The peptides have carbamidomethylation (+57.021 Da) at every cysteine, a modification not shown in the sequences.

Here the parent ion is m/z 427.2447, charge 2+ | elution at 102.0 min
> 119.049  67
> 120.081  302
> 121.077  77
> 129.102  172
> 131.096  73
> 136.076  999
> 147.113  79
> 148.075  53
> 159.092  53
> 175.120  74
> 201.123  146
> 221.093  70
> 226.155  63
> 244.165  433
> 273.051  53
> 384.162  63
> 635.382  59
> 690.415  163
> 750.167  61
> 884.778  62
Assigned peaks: 147.113 -> y1, 244.165 -> y2, 690.415 -> y6, 221.093 -> b2, 129.102 -> y1-H2O, 226.155 -> y2-H2O, 136.076 -> immonium Y
Best candidate: YGYLLPK, secure
Modified residues: none; Chemical formula: C43H64N8O10; Monoisotopic mass: 852.4745 Da; Mass error: +0.4 ppm; Explained intensity: 63%; Backbone bonds with an ion: 4 of 6; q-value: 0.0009; Protein: Acyl-coenzyme A oxidase (LOC112290726, A9RZ70); Residues: 623-629; Organism: Physcomitrium patens; Precursor neutral mass: 852.475 Da

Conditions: Organism: Physcomitrium patens. The sample: material: protonema; treatment: high light; time: 1 h; mixed genotypes: wild type background (plastid roGFP2 sensor line) and gr1 knockout. The digestion used trypsin. The peptide ions were fragmented by HCD; the mass spectrometer was Q Exactive.